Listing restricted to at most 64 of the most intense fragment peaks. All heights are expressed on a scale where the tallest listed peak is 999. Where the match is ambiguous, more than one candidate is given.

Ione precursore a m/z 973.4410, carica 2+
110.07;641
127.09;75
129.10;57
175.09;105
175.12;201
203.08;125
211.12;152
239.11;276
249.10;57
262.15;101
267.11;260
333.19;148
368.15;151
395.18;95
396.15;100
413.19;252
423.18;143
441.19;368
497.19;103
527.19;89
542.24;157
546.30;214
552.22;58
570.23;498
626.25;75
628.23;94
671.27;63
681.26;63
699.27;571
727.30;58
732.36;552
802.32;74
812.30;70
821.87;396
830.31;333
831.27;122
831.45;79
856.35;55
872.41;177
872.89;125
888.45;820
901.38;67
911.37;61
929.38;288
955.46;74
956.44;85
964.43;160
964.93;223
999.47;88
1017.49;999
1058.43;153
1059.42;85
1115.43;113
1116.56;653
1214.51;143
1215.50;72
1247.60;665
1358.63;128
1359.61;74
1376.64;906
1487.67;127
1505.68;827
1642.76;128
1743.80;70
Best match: AMTHEEMVEGVGENVASR
Confidence in the match: 99%
Modified residues: none; Formula: C78H128N24O30S2; Matched intensity: 92%; Backbone bonds with an ion: 14 of 17; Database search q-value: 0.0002; Neutral mass: 1944.867 Da; Residues whose order the peaks leave open: A1-M2, G12-E13, N14-V15
Assignments: {"110.07": "imm H", "175.09": "a2", "175.12": "y1", "203.08": "b2", "211.12": "internal TH-CO", "239.11": "internal TH", "249.10": "internal HE-H2O", "262.15": "y2", "267.11": "internal HE", "333.19": "y3", "368.15": "internal THE", "396.15": "internal HEE", "413.19": "a4", "423.18": "b4-H2O", "441.19": "b4", "497.19": "internal THEE", "527.19": "internal HEEM", "542.24": "a5", "546.30": "y5", "552.22": "b5-H2O", "570.23": "b5", "681.26": "b6-H2O", "699.27": "b6", "732.36": "y7", "802.32": "a7", "812.30": "b7-H2O", "821.87": "y15 2+", "830.31": "b7", "872.41": "y16 2+", "888.45": "y9", "901.38": "a8", "911.37": "b8-H2O", "929.38": "b8", "964.43": "precursor-H2O 2+", "964.93": "precursor-NH3 2+", "999.47": "y10-H2O", "1017.49": "y10", "1058.43": "b9", "1115.43": "b10", "1116.56": "y11", "1214.51": "b11", "1247.60": "y12", "1358.63": "y13-H2O", "1359.61": "y13-NH3", "1376.64": "y13", "1487.67": "y14-H2O", "1505.68": "y14", "1642.76": "y15", "1743.80": "y16"}

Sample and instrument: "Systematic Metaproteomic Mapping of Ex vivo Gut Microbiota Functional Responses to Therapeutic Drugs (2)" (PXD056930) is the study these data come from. Conditions of this sample: organism: human gut metagenome; material: feces (ex vivo cultured gut microbiota). The digesting enzyme was trypsin. Instrument used: Orbitrap Exploris 480. Fragmentation used: HCD.